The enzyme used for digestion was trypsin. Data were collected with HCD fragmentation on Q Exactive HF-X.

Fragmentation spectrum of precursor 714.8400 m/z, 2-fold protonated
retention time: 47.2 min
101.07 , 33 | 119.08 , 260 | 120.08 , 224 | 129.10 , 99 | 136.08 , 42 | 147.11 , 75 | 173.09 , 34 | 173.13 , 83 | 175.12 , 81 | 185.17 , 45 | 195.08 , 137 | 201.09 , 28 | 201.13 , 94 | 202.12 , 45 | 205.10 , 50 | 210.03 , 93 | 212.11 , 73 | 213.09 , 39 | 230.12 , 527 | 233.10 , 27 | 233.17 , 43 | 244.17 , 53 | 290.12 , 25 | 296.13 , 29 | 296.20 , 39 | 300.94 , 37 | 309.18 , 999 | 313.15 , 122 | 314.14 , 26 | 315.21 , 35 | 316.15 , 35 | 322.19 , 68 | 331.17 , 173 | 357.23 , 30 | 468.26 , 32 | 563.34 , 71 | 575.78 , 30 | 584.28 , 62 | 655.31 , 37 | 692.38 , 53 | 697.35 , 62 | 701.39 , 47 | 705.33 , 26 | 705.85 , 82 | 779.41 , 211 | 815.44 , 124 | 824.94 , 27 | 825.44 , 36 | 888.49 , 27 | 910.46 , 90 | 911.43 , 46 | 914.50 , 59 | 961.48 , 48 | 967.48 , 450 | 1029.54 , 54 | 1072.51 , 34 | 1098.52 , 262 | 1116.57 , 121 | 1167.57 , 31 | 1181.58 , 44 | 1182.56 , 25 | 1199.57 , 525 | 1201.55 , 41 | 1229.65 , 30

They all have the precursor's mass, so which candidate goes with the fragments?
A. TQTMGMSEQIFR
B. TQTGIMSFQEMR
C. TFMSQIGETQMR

Chosen: A (TQTMGMSEQIFR). Count of matched b and y ions: 11 for A, 5 for B and 1 for C.

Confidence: 99%
Fragment ions: [(101.07, "immonium Q"), (120.08, "immonium F"), (175.12, "y1"), (202.12, "a2"), (205.10, "int TM-CO"), (212.11, "b2-H2O"), (213.09, "b2-NH3"), (230.12, "b2"), (233.10, "int TM"), (290.12, "int TMG"), (313.15, "b3-H2O"), (314.14, "b3-NH3"), (322.19, "y2"), (331.17, "b3"), (563.34, "y4"), (655.31, "y11-H2O^2"), (692.38, "y5"), (779.41, "y6"), (910.46, "y7"), (967.48, "y8"), (1098.52, "y9"), (1199.57, "y10")]